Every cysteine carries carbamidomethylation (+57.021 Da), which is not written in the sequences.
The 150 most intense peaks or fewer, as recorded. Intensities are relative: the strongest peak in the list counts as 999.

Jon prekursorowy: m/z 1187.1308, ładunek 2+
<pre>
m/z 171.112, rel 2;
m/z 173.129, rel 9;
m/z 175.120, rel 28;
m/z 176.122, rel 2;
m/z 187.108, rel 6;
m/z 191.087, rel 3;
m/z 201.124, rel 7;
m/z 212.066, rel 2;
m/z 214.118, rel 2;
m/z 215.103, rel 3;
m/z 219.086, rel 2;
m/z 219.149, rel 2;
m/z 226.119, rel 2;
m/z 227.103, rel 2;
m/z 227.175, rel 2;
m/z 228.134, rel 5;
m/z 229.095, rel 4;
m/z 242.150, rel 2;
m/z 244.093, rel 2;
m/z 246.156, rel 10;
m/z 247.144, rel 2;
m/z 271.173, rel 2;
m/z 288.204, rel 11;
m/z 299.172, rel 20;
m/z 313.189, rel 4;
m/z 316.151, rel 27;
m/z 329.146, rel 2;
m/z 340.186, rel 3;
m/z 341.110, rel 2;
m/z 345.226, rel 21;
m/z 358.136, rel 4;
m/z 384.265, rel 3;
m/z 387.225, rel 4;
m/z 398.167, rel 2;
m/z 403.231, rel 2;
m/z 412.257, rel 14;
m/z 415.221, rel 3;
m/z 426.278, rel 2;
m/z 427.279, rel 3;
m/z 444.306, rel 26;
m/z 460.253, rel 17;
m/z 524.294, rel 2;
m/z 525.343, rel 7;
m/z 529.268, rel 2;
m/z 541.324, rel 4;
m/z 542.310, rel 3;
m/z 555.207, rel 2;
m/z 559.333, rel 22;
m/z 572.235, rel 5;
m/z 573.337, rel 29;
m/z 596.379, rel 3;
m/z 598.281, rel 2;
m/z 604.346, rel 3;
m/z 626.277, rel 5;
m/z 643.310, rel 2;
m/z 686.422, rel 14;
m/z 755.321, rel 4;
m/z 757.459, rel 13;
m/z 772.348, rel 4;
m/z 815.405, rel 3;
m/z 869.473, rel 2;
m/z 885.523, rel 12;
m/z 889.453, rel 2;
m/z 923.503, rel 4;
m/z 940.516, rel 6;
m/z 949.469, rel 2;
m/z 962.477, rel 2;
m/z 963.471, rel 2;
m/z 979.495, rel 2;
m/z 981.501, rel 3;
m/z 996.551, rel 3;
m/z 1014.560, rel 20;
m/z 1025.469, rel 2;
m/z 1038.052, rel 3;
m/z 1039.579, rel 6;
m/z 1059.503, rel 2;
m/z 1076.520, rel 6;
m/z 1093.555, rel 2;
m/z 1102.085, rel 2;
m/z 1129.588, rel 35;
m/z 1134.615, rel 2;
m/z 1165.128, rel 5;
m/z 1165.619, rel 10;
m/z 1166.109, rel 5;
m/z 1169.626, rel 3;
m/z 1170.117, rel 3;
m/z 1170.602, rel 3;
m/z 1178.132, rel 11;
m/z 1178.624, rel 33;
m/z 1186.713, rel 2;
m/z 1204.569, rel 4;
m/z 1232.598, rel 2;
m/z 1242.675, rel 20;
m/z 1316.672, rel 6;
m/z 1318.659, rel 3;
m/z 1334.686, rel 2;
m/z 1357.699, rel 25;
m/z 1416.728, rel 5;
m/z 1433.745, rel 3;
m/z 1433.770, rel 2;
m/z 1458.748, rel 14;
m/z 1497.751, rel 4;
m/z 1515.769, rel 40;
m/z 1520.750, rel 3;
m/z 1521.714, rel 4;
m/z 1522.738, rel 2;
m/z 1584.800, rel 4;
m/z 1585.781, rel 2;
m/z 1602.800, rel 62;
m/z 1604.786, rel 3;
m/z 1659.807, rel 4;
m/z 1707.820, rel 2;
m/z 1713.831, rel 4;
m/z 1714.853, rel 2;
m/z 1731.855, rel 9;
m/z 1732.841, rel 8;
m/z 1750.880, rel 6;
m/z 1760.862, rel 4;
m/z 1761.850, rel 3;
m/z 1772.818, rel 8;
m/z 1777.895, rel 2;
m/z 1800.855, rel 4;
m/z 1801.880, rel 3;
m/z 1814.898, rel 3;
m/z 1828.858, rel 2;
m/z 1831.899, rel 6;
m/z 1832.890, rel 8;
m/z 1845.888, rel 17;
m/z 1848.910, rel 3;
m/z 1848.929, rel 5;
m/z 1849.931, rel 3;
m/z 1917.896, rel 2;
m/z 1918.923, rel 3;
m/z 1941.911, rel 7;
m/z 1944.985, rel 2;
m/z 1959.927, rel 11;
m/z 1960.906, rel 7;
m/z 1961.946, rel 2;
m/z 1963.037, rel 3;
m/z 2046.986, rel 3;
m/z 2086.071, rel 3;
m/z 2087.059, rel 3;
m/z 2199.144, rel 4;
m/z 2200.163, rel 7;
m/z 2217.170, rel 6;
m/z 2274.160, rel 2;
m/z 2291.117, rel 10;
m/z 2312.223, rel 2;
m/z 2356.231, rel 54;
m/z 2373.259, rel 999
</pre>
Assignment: VAQLIATNEVLQNFSADDLRR (prob. 0.90)
Elemental formula: C102H169N31O34
Precursor mass error: +0.9 ppm
Intensity explained: 63%
Bond coverage: 11 of 20
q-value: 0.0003
From protein: Tellurite resistance protein TerB (SRIMR7_20440, A0ABY3Z327)
Species: Streptomyces rimosus
Precursor neutral mass: 2372.247 Da
Residues whose order the peaks leave open: V1-A2, T7-E9, L11-N13, F14-D17, L19-R20
Assignments:
b2	171.112
y1	175.120
y1 13C	176.122
b3	299.172
b4	412.257
y3-NH3	427.279
y3	444.306
b5	525.343
y4-H2O	541.324
y4-NH3	542.310
y4	559.333
b6	596.379
y7-NH3	815.405
y15++	889.453
b9	940.516
y8-NH3	962.477
y8	979.495
y17++	981.501
y18++	1038.052
b10	1039.579
y9-NH3	1076.520
y19++	1102.085
precursor-H2O++	1178.132
precursor-NH3++	1178.624
y10-NH3	1204.569
y11-H2O	1316.672
y11	1334.686
y12-NH3	1416.728
y12	1433.745
y14-NH3	1659.807
y15-NH3	1760.862
y15	1777.895
y16-NH3	1831.899
y16-NH3 13C	1832.890
y16	1848.929
y16 13C	1849.931
y17-NH3	1944.985
b20	2199.144
b20 13C	2200.163
precursor	2373.259

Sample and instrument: Species of origin: Streptomyces rimosus subsp. rimosus. Sample details: material: cells. Enzyme used for proteolysis: trypsin. Run on Q Exactive HF. Note that fragments of known charge are reported as if singly charged.